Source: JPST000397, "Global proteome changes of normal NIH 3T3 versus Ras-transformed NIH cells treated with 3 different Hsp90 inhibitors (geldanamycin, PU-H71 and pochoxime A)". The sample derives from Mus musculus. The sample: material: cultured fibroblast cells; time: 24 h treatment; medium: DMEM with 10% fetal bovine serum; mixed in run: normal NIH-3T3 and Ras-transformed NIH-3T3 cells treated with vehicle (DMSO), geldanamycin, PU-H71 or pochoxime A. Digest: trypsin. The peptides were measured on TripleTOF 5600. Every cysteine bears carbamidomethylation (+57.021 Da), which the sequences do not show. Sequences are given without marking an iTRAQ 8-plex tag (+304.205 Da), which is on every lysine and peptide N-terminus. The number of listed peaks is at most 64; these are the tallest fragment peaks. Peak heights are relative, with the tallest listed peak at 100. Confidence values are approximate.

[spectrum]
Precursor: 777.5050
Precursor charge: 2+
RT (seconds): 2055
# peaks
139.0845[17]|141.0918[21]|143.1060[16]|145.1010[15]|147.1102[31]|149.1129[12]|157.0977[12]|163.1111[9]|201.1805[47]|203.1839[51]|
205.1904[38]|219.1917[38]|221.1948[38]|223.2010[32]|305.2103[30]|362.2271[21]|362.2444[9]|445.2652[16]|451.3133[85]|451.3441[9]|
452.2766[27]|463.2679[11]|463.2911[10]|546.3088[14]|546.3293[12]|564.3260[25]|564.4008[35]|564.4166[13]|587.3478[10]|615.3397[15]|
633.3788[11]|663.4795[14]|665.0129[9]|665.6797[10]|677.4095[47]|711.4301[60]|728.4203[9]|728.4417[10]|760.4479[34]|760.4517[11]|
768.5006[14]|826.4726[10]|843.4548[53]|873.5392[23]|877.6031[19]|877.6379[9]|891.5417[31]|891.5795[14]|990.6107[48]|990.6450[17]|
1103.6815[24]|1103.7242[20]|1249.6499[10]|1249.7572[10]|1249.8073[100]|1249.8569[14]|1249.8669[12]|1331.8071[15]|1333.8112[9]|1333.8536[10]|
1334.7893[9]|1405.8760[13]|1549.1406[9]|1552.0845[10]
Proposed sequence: GTTITLVLK [near certain]
Theoretical neutral mass: 1553.0014 Da; Intensity explained: 32%; Observed mass: 1552.995 Da
Fragment matches: y1+ at 451.3133; y2+ at 564.4008; y3+ at 663.4795; y5+ at 877.6031; b1+ at 362.2271; b3+ at 564.3260; b4+ at 677.4095; b6+ at 891.5417; b7+ at 990.6107; b8+ at 1103.6815; b2-H2O+ at 445.2652; b3-H2O+ at 546.3088; b5-H2O+ at 760.4517; b6-H2O+ at 873.5392; precursor-H2O++ at 768.5006; tag ion at 305.2103